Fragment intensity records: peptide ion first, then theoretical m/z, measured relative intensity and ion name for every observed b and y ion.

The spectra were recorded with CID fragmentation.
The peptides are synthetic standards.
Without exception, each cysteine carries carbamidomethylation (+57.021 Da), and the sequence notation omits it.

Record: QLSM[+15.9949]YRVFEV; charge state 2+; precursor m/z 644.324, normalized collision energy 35
242.150	9	b2
247.129	13	y2
325.187	1	y5 2+
329.182	2	b3
394.197	13	y3
398.195	2	b6 2+
447.729	2	b7 2+
476.217	2	b4
480.236	3	y7 2+
493.266	7	y4
521.263	8	b8 2+
523.752	7	y8 2+
580.294	6	y9 2+
585.784	100	b9 2+
649.367	11	y5
795.382	7	b6
812.430	17	y6
894.450	16	b7
959.466	6	y7
1041.519	23	b8
1046.498	38	y8
1170.561	2	b9

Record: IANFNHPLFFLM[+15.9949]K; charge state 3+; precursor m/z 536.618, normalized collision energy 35
185.128	5	b2
299.171	1	b3
446.240	1	b4
456.257	5	y7 2+
524.786	2	y8 2+
581.807	6	y9 2+
655.342	9	y10 2+
697.342	2	b6
701.369	1	y5
712.363	100	y11 2+
747.882	39	y12 2+
911.506	1	y7

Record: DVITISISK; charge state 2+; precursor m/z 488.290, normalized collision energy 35
215.103	41	b2
234.145	3	y2
328.187	19	b3
347.229	4	y3
381.242	16	y7 2+
429.234	9	b4
430.776	3	y8 2+
434.261	15	y4
542.318	4	b5
547.345	13	y5
629.350	2	b6
648.393	58	y6
761.477	100	y7
829.467	2	b8